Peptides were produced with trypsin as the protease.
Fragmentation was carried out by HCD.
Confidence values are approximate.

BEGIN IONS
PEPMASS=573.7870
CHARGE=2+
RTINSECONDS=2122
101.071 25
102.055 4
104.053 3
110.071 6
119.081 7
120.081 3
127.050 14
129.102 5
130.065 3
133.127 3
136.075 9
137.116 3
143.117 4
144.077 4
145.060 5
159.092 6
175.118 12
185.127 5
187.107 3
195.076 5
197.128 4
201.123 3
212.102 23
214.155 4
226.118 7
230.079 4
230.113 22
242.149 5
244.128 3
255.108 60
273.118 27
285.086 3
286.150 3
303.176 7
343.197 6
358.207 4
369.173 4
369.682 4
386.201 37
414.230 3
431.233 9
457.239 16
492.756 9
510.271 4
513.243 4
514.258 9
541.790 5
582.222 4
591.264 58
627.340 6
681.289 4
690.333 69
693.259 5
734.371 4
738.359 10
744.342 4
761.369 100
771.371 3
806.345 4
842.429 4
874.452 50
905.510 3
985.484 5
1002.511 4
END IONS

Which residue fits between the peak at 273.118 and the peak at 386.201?
Here the gap is 113.083, a match for leucine or isoleucine (L/I) with its residue mass of 113.084.

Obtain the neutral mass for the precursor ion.
Multiplying (m/z − 1.00728) by 2 gives a neutral mass of 1145.559 Da.

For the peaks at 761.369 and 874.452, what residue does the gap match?
Observed 113.083, residue mass 113.084, matched to leucine or isoleucine (L/I).

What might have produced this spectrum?
1. [Carbamyl]-TQLAVC[Carbamidomethyl]QQR | 99%

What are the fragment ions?
101.071 -> immonium Q; 145.060 -> b1; 175.118 -> y1; 185.127 -> LA internal; 214.155 -> QL-CO internal; 242.149 -> QL internal; 255.108 -> b2-H2O; 273.118 -> b2; 286.150 -> y2-NH3; 303.176 -> y2; 358.207 -> a3; 369.173 -> b3-NH3; 386.201 -> b3; 431.233 -> y3; 457.239 -> b4; 591.264 -> y4; 690.333 -> y5; 744.342 -> y6-NH3; 761.369 -> y6; 874.452 -> y7; 985.484 -> y8-NH3; 1002.511 -> y8